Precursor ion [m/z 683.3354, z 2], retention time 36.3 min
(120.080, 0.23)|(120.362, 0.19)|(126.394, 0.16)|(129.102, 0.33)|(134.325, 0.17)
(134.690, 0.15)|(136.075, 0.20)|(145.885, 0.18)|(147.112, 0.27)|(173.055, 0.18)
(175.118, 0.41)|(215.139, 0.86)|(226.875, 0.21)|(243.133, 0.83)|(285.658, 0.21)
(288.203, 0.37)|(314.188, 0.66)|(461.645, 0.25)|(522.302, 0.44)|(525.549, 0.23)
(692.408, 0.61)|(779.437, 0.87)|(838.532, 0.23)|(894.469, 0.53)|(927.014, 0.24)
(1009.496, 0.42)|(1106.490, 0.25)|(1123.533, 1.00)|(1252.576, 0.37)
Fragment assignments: 175.118: y1 +R, 522.302: y4 +TFV, 692.408: y6 +GL, 779.437: y7 +S, 894.469: y8 +N[+0.9840], 1009.496: y9 +D, 1123.533: y10 +N, 1252.576: y11 +E, 243.133: b2 +IE, 215.139: a2, 120.080: imm(F)
Best match: IENDN[+0.9840]SGLTFVR, probability 99%
PTMs: deamidation on N5; From protein: Heat shock protein Hsp90 (Fjoh_0260, A5FND0); Position in protein: 472-483; Protein's organism: Flavobacterium johnsoniae; Neutral mass: 1364.656 Da; Residues the ladder does not order: G7-L8, T9-V11

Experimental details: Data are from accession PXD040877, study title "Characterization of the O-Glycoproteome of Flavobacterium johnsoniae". Origin (species): Flavobacterium johnsoniae UW101. Sample details: strain: UW101; extract: SDS-PAGE gel bands, trypsin digest. Protein cleavage by trypsin. Instrument | Orbitrap Fusion Lumos.